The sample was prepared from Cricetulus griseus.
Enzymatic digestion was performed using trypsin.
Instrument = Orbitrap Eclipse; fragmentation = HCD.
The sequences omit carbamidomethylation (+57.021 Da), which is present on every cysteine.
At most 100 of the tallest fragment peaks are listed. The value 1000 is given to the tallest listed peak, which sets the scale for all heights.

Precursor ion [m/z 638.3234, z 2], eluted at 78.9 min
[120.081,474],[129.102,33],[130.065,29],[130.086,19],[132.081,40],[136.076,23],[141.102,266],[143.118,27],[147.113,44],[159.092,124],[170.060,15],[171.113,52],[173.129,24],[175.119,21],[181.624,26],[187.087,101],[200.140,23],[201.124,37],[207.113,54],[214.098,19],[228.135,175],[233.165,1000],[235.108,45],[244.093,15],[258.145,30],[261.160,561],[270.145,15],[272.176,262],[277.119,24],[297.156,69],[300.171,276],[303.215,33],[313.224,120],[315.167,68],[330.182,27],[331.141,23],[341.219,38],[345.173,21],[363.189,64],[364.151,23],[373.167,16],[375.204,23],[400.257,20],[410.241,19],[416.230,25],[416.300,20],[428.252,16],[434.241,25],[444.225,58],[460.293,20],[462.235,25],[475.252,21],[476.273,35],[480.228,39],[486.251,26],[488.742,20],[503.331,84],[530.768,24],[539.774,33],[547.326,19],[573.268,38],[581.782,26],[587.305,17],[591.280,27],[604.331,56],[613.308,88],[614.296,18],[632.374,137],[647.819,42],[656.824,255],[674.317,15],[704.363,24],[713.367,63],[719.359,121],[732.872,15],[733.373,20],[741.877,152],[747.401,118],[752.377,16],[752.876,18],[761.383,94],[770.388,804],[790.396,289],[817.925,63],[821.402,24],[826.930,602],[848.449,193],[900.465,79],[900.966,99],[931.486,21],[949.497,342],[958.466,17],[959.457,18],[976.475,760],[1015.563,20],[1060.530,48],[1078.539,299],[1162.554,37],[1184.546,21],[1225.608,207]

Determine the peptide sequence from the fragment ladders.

The neutral mass of the precursor (m/z 638.3234, 2+) is 1274.632 Da.

From a start of water plus a proton (19.018), the y ions read from the C-terminal end:
y1 147.113: +128.095 = K
y3 363.189: +216.076 = a gap that fits D + T, or E + S (order open)
y4 476.273: +113.084 = L/I
y5 604.331: +128.058 = Q
y6 719.359: +115.028 = D
y7 790.396: +71.037 = A
y8 976.475: +186.079 = W
y9 1162.554: +186.079 = W
Going from the last y ion to the whole peptide (MH+): 113.09 = L/I

The b series goes from the N-terminus, and its starting value is a proton (1.007):
b2 300.171: +299.164 = a gap that fits L/I + W (order open)
b3 486.251: +186.080 = W

Result: LWWADQL<gap 216.076>K, incomplete where a mass is shown. Each L may be isoleucine.

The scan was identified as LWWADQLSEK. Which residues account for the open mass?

216.076 Da is SE, whose residues add up to 216.075.
Its calculated mass is 1274.630 Da, and the precursor gives 1274.632.

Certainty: confident, 99%
Assignments: y1-H2O (129.102) | y1-NH3 (130.086) | y1 (147.113) | immonium W (159.092) | y2-H2O (258.145) | a2 (272.176) | b2 (300.171) | y3 (363.189) | y4 (476.273) | y8-NH3²⁺ (480.228) | b3 (486.251) | y8²⁺ (488.742) | y9-NH3²⁺ (573.268) | y9²⁺ (581.782) | y5-NH3 (587.305) | y5 (604.331) | y6 (719.359) | y7 (790.396) | y8-H2O (958.466) | y8-NH3 (959.457) | y8 (976.475) | y9 (1162.554)